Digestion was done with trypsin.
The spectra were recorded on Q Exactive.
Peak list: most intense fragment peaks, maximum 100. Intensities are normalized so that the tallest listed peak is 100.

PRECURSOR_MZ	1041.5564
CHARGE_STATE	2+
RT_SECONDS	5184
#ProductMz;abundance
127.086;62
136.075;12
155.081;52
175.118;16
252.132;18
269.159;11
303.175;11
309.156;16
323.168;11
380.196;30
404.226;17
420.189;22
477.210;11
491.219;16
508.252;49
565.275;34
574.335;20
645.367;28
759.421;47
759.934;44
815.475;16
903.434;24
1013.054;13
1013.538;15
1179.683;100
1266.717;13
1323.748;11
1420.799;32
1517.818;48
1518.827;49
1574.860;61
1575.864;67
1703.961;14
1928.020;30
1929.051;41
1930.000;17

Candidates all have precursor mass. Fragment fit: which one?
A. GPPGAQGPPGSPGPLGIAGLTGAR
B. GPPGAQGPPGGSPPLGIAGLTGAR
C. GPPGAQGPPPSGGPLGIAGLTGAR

A, that is, GPPGAQGPPGSPGPLGIAGLTGAR.

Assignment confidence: confident
Peak assignments: a2 at 127.086; b2 at 155.081; y1 at 175.118; b3 at 252.132; y3 at 303.175; b4 at 309.156; b5 at 380.196; y4 at 404.226; b6-NH3 at 491.219; b6 at 508.252; b7 at 565.275; y6 at 574.335; y7 at 645.367; y17²⁺ at 759.421; y9 at 815.475; b11 at 903.434; y23²⁺ at 1013.054; y13 at 1179.683; y14 at 1266.717; y15 at 1323.748; y16 at 1420.799; y17 at 1517.818; y17 13C at 1518.827; y18 at 1574.860; y18 13C at 1575.864; y22 at 1928.020